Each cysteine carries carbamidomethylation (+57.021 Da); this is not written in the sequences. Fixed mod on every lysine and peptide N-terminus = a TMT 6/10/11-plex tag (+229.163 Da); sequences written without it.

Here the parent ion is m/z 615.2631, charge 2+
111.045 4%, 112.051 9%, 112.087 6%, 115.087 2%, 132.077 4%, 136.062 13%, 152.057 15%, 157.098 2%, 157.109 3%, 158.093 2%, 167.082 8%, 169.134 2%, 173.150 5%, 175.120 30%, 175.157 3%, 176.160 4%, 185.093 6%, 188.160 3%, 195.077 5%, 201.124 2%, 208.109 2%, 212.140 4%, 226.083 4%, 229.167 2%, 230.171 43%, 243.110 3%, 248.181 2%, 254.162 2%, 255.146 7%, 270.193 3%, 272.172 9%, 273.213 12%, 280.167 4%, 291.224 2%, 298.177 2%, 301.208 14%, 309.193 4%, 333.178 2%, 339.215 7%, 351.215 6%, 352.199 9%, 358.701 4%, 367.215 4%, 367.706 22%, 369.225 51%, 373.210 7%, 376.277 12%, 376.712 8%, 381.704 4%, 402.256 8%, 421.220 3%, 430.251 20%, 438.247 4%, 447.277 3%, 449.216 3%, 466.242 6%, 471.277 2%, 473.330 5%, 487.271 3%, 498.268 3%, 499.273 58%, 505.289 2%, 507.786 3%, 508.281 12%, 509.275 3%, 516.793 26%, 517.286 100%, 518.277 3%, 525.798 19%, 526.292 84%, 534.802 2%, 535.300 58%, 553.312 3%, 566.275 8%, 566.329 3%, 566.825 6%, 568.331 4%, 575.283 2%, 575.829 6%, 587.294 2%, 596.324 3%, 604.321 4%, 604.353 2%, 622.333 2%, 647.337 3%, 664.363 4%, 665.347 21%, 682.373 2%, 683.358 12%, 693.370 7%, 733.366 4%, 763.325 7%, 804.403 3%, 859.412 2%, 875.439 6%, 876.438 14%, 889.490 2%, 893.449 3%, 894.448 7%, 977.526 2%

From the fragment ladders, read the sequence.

In neutral form, the 2+ precursor at m/z 615.2631 has a mass of 1228.512 Da.

In the y series, reading runs from the C-terminus and begins at water plus a proton (19.018):
y1 175.120: +156.102 = R
y2 272.172: +97.052 = P
y3 369.225: +97.053 = P
From the last y ion to the intact peptide (MH+): 860.29 = an unresolved gap

The b-ion series, read from the N-terminus, with a start of 1.007 (one proton):
b1 301.208: +300.201 = A with the terminal +229.16
b2 430.251: +129.043 = E

Joining the ladders at b 430.251 and y 369.225: 431.05 = an unresolved gap

These steps get as far as AE{431.05}PPR, leaving the gaps open.

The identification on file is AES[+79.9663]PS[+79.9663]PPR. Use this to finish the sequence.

- S[+79.9663]PS[+79.9663]: calculated 431.049, observed 431.05
Whole peptide: calculated 1228.509 Da, measured 1228.512.

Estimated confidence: 99%
Peaks accounted for: y5-H3PO4 = 535.300, b3-H3PO4 = 499.273, y3 = 369.225, tag ion = 230.171, y1 = 175.120, b2 = 430.251, b1 = 301.208, a1 = 273.213, y3-NH3 = 352.199, y2 = 272.172, a2 = 402.256, p-H3PO4++ = 566.275, y2-NH3 = 255.146, b5-H3PO4 = 763.325, imm R-NH3 = 112.087, y3-H2O = 351.215, y4-H3PO4 = 438.247, b4-H3PO4 = 596.324, y1-H2O = 157.109, y1-NH3 = 158.093, y2-H2O = 254.162